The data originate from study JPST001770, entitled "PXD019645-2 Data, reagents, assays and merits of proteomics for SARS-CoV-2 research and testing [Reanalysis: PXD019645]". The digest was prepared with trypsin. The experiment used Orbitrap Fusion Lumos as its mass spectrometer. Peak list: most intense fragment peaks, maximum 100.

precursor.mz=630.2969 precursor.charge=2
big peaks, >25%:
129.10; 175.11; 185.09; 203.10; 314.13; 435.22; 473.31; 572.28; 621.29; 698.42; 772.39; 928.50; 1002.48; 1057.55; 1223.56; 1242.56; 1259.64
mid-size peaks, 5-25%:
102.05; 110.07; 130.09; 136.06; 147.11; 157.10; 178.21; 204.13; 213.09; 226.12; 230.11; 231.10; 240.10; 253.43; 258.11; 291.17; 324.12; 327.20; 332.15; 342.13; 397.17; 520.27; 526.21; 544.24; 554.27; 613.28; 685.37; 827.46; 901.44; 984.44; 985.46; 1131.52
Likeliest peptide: QETESLHGSSGK
Posterior probability: 99%
Could also be: none close
Chemical formula: C50H82N16O22 | Monoisotopic mass: 1258.5790 Da | Precursor error: +0.2 ppm | Intensity explained: 38% | Cleavages seen: 10 of 11 | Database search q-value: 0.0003
Marked peaks: 147.11: y1 +K, 204.13: y2 +G, 291.17: y3 +S, 435.22: y5 +GS, 572.28: y6 +H, 685.37: y7 +L, 772.39: y8 +S, 901.44: y9 +E, 1002.48: y10 +T, 1131.52: y11 +E, 258.11: b2 +QE, 129.10: y1-H2O, 130.09: y1-NH3, 554.27: y6-H2O, 985.46: y10-NH3, 240.10: b2-H2O, 342.13: b3-NH3, 230.11: a2, 621.29: parent-H2O++, 102.05: imm(E), 110.07: imm(H)